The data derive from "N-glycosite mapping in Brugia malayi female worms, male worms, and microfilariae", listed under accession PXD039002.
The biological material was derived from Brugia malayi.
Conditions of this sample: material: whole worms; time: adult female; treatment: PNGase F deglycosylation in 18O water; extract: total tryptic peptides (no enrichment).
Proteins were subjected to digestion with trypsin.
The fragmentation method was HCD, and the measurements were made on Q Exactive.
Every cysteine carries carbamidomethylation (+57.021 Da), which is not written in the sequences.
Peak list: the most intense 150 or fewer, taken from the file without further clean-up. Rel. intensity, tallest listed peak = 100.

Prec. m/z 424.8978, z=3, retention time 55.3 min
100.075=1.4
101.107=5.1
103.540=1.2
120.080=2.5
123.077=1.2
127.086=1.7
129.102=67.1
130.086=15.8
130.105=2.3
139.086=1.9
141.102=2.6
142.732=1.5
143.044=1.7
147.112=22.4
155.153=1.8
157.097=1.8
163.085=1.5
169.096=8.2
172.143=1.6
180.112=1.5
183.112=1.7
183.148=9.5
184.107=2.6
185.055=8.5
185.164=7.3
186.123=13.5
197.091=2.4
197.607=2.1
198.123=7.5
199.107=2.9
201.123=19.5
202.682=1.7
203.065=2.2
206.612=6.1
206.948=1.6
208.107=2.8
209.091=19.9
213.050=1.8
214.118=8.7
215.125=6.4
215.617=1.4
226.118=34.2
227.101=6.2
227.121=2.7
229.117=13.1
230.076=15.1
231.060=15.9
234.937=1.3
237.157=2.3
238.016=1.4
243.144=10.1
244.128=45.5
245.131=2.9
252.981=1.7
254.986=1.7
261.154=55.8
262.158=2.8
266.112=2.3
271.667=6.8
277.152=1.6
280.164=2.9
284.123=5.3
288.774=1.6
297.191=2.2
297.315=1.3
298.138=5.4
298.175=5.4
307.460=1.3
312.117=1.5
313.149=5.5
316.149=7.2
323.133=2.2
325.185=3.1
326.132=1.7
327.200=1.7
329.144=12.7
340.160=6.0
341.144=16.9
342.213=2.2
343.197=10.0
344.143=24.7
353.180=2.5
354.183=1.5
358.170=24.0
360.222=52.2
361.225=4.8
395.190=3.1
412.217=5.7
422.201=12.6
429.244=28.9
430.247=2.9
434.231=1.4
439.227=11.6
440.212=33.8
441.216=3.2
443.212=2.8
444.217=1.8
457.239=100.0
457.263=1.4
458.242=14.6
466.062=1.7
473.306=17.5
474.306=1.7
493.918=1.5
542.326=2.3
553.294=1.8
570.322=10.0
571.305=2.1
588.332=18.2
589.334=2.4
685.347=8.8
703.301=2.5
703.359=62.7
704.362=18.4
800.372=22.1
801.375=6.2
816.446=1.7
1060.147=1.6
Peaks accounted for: 147.11 (y1 +K) | 261.15 (y2 +N) | 360.22 (y3 +V) | 473.31 (y4 +I) | 237.16 (y4^2) | 588.33 (y5 +D) | 703.36 (y6 +D) | 816.45 (y7 +I) | 244.13 (b2 +KD) | 358.17 (b3 +N) | 457.24 (b4 +V) | 570.32 (b5 +I) | 685.35 (b6 +D) | 800.37 (b7 +D) | 129.10 (y1-18) | 130.09 (y1-17) | 243.14 (y2-18) | 342.21 (y3-18) | 343.20 (y3-17) | 571.31 (y5-17) | 226.12 (b2-18) | 227.10 (b2-17) | 340.16 (b3-18) | 341.14 (b3-17) | 439.23 (b4-18) | 440.21 (b4-17) | 553.29 (b5-17) | 277.15 (b5-17^2) | 101.11 (a1) | 429.24 (a4) | 542.33 (a5) | 186.12 (int. NV-28) | 201.12 (int. ID-28) | 203.07 (int. DD-28) | 214.12 (int. NV) | 229.12 (int. ID) | 230.08 (int. DN) | 231.06 (int. DD) | 327.20 (int. NVI) | 329.14 (int. DNV) | 344.14 (int. IDD) | 443.21 (int. VIDD) | 130.11 (y1-18 M+1) | 227.12 (b2-18 M+1) | 245.13 (b2 M+1) | 262.16 (y2 M+1) | 361.23 (y3 M+1) | 430.25 (a4 M+1) | 441.22 (b4-17 M+1) | 444.22 (int. VIDD M+1) | 458.24 (b4 M+1) | 474.31 (y4 M+1) | 589.33 (y5 M+1) | 704.36 (y6 M+1) | 801.38 (b7 M+1)
Peptide call: KDNVIDDIVNK (confidence 99%)
Calculated mass: 1271.6721 Da; Share of listed intensity explained: 81%; Bond coverage: 9 of 10; Source protein: Bm7540 (Bm1_35060, A0A0H5SLJ5); Residues: 200-210; Protein's organism: Brugia malayi; Precursor neutral mass: 1271.672 Da; Residues whose order the peaks leave open: K1-D2